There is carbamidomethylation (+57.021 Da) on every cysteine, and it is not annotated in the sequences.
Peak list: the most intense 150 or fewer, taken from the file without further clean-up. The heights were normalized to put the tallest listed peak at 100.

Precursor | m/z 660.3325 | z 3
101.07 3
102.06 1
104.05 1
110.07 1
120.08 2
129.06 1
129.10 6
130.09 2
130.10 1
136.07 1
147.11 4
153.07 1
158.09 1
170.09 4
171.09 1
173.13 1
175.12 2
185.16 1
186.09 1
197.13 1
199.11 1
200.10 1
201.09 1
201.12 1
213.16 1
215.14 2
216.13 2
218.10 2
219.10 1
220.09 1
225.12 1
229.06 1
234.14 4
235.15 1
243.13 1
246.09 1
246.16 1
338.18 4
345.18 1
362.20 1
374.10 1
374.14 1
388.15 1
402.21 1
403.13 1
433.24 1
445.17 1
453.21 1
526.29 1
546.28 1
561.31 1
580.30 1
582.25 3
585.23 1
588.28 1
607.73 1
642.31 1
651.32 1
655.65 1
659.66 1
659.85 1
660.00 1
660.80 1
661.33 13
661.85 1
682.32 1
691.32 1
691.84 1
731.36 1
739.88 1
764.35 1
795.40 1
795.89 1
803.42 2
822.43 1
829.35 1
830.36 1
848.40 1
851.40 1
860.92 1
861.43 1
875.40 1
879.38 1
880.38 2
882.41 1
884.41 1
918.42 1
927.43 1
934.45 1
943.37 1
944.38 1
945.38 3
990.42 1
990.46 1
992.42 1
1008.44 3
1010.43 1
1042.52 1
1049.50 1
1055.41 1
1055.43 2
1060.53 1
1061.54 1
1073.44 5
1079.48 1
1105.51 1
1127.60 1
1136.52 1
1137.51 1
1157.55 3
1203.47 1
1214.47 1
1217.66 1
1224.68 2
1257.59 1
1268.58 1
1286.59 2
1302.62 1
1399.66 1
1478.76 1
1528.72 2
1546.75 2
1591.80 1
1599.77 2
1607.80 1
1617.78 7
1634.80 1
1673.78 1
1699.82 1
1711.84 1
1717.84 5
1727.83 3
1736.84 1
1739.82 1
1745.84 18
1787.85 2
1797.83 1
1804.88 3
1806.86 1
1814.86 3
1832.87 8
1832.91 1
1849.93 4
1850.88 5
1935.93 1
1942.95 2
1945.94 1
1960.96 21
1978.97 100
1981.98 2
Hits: {"ELEEARASRDEIFAQSK": "99%"}
Error: +0.0 ppm; Intensity explained: 59%; Bond coverage: 12 of 16; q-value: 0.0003; Protein: Myosin-10 (MYH10, P35580); Position in protein: 1660-1676; Species: Homo sapiens; Measured neutral mass: 1977.976 Da; Residues whose order the peaks leave open: A5-R9
Interpreted peaks: 101.07 is imm Q | 102.06 is a1 | 120.08 is imm F | 129.10 is y1-H2O | 130.09 is y1-NH3 | 130.10 is y1-H2O isotope | 147.11 is y1 | 215.14 is a2 | 216.13 is y2-H2O | 225.12 is b2-H2O | 234.14 is y2 | 235.15 is y2 isotope | 243.13 is b2 | 345.18 is y3-NH3 | 362.20 is y3 | 433.24 is y4 | 580.30 is y5 | 739.88 is y13++ | 795.40 is y14-H2O++ | 795.89 is y14-NH3++ | 822.43 is y7 | 1042.52 is b9 | 1157.55 is b10 | 1268.58 is b11-H2O | 1286.59 is b11 | 1478.76 is y13 | 1528.72 is b13-H2O | 1546.75 is b13 | 1599.77 is b14-H2O | 1607.80 is y14 | 1617.78 is b14 | 1717.84 is a15 | 1727.83 is b15-H2O | 1736.84 is y15 | 1745.84 is b15 | 1804.88 is a16 | 1814.86 is b16-H2O | 1832.87 is b16 | 1832.91 is y16-NH3 | 1849.93 is y16 | 1978.97 is precursor

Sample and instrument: Sample from Homo sapiens. The proteins had been digested by trypsin. Acquisition was done on Q Exactive. Peaks come from MaxQuant's processed lists, in which most multiply charged fragments are given as 1+.